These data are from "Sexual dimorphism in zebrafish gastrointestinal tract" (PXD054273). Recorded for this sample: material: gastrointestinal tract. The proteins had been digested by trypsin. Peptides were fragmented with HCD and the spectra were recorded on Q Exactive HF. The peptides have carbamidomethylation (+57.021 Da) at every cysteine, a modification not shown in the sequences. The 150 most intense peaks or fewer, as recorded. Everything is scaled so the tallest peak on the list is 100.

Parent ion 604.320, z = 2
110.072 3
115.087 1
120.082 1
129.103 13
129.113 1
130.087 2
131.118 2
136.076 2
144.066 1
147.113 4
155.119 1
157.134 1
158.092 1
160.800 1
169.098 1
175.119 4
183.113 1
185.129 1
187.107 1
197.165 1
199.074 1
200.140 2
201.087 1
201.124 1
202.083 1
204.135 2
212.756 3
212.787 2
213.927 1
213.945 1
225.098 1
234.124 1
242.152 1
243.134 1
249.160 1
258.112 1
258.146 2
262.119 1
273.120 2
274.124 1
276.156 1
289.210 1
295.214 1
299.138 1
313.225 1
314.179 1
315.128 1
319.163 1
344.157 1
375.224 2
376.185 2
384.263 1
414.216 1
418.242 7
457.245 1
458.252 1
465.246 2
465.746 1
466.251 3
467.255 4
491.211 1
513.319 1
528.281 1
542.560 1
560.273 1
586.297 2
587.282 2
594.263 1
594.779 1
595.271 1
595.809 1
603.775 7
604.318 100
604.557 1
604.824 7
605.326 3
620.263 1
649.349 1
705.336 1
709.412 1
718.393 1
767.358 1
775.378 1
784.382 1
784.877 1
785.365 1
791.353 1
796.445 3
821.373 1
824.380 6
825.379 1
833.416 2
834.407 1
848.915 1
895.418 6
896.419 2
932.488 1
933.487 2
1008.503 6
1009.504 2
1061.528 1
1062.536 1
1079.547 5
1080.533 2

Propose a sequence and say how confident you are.
#1 KALAGGGYDVEK: very high, 99%

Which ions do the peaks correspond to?
129.103 = y1-H2O | 130.087 = y1-NH3 | 136.076 = imm. Y | 147.113 = y1 | 183.113 = b2-NH3 | 200.140 = b2 | 242.152 = internal LAG | 258.146 = y2-H2O | 276.156 = y2 | 295.214 = b3-H2O | 313.225 = b3 | 375.224 = y3 | 384.263 = b4 | 595.809 = parent-NH3++ | 604.318 = parent++ | 604.824 = parent++ M+1 | 605.326 = parent++ M+2 | 718.393 = b8 | 767.358 = y7 | 824.380 = y8 | 825.379 = y8 M+1 | 833.416 = b9 | 895.418 = y9 | 896.419 = y9 M+1 | 932.488 = b10 | 1008.503 = y10 | 1009.504 = y10 M+1 | 1061.528 = b11 | 1062.536 = b11 M+1 | 1079.547 = y11

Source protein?
Histone H1 (histh1l1, Q568D0), residues 54 to 65.

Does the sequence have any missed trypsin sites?
1 altogether: after K1.

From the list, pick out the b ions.
b2, b3, b4, b8, b9, b10 and b11.